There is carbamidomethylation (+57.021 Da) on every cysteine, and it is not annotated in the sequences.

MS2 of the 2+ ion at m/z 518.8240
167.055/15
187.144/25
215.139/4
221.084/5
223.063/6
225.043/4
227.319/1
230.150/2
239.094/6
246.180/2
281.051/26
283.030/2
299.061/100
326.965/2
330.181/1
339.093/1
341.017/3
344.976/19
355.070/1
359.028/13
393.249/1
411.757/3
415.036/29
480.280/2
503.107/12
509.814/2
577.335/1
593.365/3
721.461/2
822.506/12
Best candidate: TITKLSFVK, 0.99
Mods: none
Molecular formula: C49H85N11O13
Calculated mass: 1035.6328 Da
Explained intensity: 19%
Bond coverage: 6 of 8
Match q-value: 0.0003
Ions assigned:
ion	m/z
a2	187.144
y7	822.506
b2	215.139
y7(2+)	411.757
y5	593.365
y4	480.280
y2	246.180
p-18(2+)	509.814
y6	721.461
y3	393.249

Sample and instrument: Sample conditions: material: plasma. Proteolytic enzyme: trypsin. MS2 fragmentation method: HCD.